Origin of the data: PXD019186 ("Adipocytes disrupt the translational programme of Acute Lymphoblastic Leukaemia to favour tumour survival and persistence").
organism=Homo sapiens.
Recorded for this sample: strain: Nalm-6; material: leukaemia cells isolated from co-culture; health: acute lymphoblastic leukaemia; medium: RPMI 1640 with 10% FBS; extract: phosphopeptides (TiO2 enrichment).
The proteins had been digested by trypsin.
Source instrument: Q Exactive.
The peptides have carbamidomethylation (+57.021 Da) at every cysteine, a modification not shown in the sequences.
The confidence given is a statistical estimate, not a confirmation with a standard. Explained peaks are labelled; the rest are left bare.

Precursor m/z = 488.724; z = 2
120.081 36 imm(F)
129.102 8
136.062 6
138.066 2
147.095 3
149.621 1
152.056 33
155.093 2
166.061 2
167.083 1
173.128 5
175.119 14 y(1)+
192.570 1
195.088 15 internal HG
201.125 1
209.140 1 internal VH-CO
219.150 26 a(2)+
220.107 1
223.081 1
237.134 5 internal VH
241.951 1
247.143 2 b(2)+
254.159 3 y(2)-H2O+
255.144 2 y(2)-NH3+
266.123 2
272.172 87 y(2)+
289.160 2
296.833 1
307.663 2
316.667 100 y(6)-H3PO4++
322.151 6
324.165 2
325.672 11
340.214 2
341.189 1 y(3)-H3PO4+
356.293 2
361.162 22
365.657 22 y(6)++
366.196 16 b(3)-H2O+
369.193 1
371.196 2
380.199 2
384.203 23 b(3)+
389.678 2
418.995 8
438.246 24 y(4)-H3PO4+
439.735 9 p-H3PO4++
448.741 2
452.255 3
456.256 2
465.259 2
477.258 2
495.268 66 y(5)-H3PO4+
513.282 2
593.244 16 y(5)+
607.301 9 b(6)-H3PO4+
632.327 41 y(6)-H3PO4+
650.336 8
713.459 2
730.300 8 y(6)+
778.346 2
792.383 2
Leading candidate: FVHGPS[+79.9663]PR
Assignment confidence: near certain
Mods: phosphorylation on S6
Elemental formula: C41H62N13O13P
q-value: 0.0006
Organism: Homo sapiens